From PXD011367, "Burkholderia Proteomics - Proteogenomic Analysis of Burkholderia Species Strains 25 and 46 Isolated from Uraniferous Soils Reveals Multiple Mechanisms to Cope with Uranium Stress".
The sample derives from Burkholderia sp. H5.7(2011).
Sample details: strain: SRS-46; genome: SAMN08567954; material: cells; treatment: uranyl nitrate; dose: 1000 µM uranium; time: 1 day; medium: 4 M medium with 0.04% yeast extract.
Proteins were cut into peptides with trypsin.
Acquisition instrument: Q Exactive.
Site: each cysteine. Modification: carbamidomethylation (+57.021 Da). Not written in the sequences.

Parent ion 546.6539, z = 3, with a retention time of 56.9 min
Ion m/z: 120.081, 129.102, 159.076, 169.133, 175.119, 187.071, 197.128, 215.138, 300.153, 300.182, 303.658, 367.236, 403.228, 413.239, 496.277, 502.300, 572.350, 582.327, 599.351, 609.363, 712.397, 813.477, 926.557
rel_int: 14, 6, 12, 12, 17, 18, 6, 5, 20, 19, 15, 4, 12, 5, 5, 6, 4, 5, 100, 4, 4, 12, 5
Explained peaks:
  175.12 y1
  403.23 y3
  502.30 y4
  599.35 y5
  300.18 y5^2
  813.48 y7
  926.56 y8
  187.07 b2
  300.15 b3
  413.24 b4
  712.40 b7
  582.33 y5-NH3
  159.08 a2
  169.13 internal-PV-CO
  197.13 internal-PV
  215.14 internal-LT
Proposed peptide: DALLEGLLTIPVVER
Est. probability: 0.99
Monoisotopic mass: 1636.9400 Da; Mass error: -0.1 ppm; Bonds covered: 9 of 14; Protein: Malate synthase G (glcB, A0AB73G1G5); Location: 568-582